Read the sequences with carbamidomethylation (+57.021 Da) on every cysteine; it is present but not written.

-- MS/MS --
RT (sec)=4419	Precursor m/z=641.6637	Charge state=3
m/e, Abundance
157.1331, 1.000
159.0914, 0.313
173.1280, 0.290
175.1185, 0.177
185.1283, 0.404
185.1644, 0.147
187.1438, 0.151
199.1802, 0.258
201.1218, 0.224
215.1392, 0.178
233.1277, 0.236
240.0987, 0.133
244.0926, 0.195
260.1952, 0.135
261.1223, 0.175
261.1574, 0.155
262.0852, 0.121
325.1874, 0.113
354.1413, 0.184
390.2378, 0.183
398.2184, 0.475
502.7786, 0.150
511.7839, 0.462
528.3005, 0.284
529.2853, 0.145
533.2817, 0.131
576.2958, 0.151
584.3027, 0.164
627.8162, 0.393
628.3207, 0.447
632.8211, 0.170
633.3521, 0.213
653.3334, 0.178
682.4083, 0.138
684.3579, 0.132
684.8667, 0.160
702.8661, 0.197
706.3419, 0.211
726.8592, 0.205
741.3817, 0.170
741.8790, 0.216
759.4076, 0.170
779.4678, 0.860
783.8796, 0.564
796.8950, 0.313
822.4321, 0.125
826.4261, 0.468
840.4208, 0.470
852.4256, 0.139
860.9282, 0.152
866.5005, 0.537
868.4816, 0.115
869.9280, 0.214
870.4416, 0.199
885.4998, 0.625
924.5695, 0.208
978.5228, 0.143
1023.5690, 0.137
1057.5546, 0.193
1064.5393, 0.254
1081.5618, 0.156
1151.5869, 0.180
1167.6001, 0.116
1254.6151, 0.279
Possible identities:
1) ALEQNLSGEDHVQELLK 99%
Elemental formula: C82H135N23O30; Calculated mass: 1921.9745 Da; Share of listed intensity explained: 30%; Bonds covered: 8 of 16; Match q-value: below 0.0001; Neutral mass: 1921.969 Da; Order taken from the database: A1-L2, E3-Q4, G8-D10, H11-E14, L16-K17
Assignments: a_2 (157.1331), y_7 (866.5005), y_11^2 13C (628.3207), b_2 (185.1283), y_11^2 (627.8162), y_14-17^2 (796.8950), y_11 (1254.6151), y_13^2 13C (741.8790), y_15^2 (869.9280), y_13^2 (741.3817), y_10^2 (584.3027), y_15-18^2 (860.9282), y_3^2 (187.1438), y_2 (260.1952), y_12^2 (684.3579), y_10 (1167.6001)

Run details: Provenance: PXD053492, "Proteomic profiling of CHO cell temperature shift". Sample origin: Cricetulus griseus. Sample conditions: strain: CHO-K1 (monoclonal antibody producing); material: cells; medium: SFM-II; treatment: temperature shift to 31 °C. The digestion used trypsin. Tandem mass spectra were obtained on Orbitrap Eclipse by means of HCD fragmentation.